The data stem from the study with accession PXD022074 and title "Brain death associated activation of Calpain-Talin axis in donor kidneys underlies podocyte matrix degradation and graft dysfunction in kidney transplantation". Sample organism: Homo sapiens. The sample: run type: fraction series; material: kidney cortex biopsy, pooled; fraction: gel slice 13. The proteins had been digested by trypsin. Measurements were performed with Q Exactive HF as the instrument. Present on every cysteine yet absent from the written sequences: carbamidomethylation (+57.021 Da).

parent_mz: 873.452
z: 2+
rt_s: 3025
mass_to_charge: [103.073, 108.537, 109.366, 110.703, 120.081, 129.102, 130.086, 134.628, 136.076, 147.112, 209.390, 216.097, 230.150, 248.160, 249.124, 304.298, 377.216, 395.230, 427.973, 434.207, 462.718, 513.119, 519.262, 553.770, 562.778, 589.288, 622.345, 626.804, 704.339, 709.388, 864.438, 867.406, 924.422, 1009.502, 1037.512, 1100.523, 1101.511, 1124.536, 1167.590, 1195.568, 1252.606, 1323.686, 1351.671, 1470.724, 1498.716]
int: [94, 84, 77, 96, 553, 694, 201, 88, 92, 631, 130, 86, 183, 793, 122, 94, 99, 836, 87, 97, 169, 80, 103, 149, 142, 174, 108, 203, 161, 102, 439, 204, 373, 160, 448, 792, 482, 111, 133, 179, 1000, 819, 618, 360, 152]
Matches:
  RANNTFYGLSAGVFTK: very high
Modifications: none; Calculated mass: 1744.8897 Da; Explained intensity: 72%; Cleavages seen: 10 of 15; Source protein: Aldehyde dehydrogenase 1A1 (ALDH1A1, P00352); Protein's organism: Homo sapiens; Precursor neutral mass: 1744.889 Da; Order not fixed by the main ion series: R1-F6
Assignments:
120.08,imm(F)
129.10,y1-H2O
130.09,y1-NH3
136.08,imm(Y)
147.11,y1
216.10,NT internal
230.15,y2-H2O
248.16,y2
249.12,TF internal
377.22,y3-H2O
395.23,y3
462.72,b8(2+)
519.26,b9(2+)
553.77,b10-H2O(2+)
562.78,b10(2+)
589.29,b11-H2O(2+)
622.35,y6
626.80,b12(2+)
704.34,b6
709.39,y7
864.44,prec-H2O(2+)
867.41,b7
924.42,b8
1037.51,b9
1124.54,b10
1167.59,a11
1195.57,b11
1252.61,b12
1351.67,b13
1498.72,b14